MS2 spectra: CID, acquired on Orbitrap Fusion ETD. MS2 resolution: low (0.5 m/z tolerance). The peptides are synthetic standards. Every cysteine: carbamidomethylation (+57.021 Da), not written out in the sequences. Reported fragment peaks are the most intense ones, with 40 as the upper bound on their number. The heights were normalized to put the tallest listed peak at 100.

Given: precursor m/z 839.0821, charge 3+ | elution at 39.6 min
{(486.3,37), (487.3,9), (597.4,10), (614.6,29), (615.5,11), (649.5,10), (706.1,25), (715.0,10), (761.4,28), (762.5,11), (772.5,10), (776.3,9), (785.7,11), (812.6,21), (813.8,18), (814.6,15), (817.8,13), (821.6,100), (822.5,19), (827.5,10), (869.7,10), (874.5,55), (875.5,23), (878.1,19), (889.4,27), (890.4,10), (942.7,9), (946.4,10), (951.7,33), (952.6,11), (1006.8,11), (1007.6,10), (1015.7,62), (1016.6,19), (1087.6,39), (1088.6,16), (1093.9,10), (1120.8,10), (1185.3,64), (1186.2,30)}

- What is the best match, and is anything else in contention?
    HLSDYCIGPNASINVIM(ox)QPLEK [high, 99%]

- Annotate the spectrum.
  [(821.6, "b(15)++"), (1185.3, "b(21)++"), (1015.7, "b(18)++"), (874.5, "y(7)"), (1087.6, "y(9)"), (486.3, "y(4)"), (951.7, "b(17)++"), (761.4, "y(6)"), (889.4, "b(7)"), (706.1, "b(13)-H2O++"), (875.5, "y(7) M+1"), (812.6, "b(15)-H2O++"), (878.1, "b(16)++"), (1088.6, "y(9) M+1"), (762.5, "y(6) M+1"), (785.7, "y(14)++"), (649.5, "b(12)-H2O++"), (597.4, "y(5)-NH3"), (890.4, "b(7) M+1"), (946.4, "b(8)"), (715.0, "b(13)++"), (1120.8, "b(20)++"), (487.3, "y(4) M+1"), (776.3, "b(6)")]